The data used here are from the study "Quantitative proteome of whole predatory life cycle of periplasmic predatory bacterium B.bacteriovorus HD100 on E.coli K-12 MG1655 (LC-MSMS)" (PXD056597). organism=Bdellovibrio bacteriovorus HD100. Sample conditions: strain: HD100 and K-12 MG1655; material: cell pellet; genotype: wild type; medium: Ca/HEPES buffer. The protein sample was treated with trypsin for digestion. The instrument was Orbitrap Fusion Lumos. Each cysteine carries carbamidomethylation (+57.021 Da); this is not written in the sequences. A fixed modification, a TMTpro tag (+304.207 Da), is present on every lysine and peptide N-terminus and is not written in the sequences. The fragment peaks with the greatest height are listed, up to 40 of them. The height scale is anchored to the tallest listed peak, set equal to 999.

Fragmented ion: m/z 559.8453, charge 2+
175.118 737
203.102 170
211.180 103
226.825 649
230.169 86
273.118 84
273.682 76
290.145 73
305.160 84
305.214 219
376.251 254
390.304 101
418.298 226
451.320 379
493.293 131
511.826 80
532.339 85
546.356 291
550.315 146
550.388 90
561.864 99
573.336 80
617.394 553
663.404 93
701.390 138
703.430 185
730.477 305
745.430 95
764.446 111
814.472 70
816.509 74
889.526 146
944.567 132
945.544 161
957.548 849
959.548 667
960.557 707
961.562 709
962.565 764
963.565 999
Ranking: {"IQAIVDR": "99%"}
Modifications: only the fixed ones | Molecular formula: C43[13C]7H88N12[15N]2O14 | Calculated monoisotopic mass: 1117.6780 Da | Precursor mass error: -1.7 ppm | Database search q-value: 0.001 | Species: Bdellovibrio bacteriovorus | Measured neutral mass: 1117.676 Da | Residues the ladder does not order: none
Fragment annotation:
175.118 → y1
273.118 → y2-NH3
290.145 → y2
305.214 → cleaved tag
390.304 → a1
418.298 → b1
546.356 → b2
573.336 → y5
617.394 → b3
701.390 → y6
730.477 → b4
944.567 → b6